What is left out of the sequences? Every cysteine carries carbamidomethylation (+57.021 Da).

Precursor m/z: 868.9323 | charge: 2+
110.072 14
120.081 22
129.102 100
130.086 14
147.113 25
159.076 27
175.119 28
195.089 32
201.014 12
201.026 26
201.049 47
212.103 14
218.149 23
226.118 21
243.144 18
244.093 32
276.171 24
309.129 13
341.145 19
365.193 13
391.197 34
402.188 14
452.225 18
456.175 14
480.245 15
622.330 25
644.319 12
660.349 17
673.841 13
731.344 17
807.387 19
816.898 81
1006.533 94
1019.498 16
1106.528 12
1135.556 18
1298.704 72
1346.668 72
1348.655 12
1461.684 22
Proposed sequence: FKDPNEPSTVAVYNR
How sure: near certain
Modified residues: none
Chemical formula: C77H117N21O25
Calculated monoisotopic mass: 1735.8529 Da
Mass error: -1.7 ppm
Matched intensity: 34%
Bond coverage: 6 of 14
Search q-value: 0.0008
Protein match: Nipped-B protein (GEV33_009693, A0A8J6HFA6)
Precursor neutral mass: 1735.850 Da
Order not shown by the fragments: F1-K2, P4-E6, P7-V10, A11-V12, Y13-N14
Matched peaks: 120.081 [Imm-F], 175.119 [y1], 276.171 [b2], 341.145 [int. PNE], 391.197 [b3], 452.225 [y3], 456.175 [int. DPNE], 622.330 [y5], 673.841 [y12^2], 1006.533 [y9], 1346.668 [y12], 1461.684 [y13]

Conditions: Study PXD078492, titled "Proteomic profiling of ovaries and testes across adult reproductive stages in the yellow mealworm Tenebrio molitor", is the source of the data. The sample is from Tenebrio molitor. Cleavage enzyme: trypsin. Mass spectrometer Q Exactive HF, fragmentation HCD.